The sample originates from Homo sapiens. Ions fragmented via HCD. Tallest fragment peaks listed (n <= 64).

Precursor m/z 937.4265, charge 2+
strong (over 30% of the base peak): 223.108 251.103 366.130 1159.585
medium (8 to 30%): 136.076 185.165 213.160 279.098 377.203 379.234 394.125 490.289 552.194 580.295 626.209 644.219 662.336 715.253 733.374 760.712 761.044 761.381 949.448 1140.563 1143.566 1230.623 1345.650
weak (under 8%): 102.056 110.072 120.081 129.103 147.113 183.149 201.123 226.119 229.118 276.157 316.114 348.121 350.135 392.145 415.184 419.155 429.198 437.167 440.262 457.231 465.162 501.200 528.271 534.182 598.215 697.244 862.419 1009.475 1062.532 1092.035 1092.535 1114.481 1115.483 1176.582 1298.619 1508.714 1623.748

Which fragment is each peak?
147.113 -> y1+ | 276.157 -> y2+ | 377.203 -> y3+ | 490.289 -> y4+ | 662.336 -> y6+ | 733.374 -> y7+ | 862.419 -> y8+ | 949.448 -> y9+ | 1062.532 -> y10+ | 1159.585 -> y11+ | 580.295 -> y11++ | 1230.623 -> y12+ | 1345.650 -> y13+ | 1508.714 -> y14+ | 1623.748 -> y15+ | 251.103 -> b2+ | 366.130 -> b3+ | 644.219 -> b5+ | 715.253 -> b6+ | 129.103 -> y1-H2O+ | 348.121 -> b3-H2O+ | 626.209 -> b5-H2O+ | 697.244 -> b6-H2O+ | 223.108 -> a2+ | 201.123 -> int LS | 229.118 -> int DL | 279.098 -> int YD | 350.135 -> int YDA | 394.125 -> int DYD | 465.162 -> int DYDA | 102.056 -> imm. E | 136.076 -> imm. Y

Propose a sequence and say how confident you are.
#1 SYDYDAPLSEAGDLTEK [firm]

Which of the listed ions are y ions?
y1, y2, y3, y4, y6, y7, y8, y9, y10, y11, y12, y13, y14 and y15.

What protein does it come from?
Beta-galactosidase (GLB1, P16278), residues 330 to 346.

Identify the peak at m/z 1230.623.
Identity of m/z 1230.623: y12+ - the last 12 residues (APLSEAGDLTEK), charge 1+.

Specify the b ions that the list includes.
b2, b3, b5 and b6.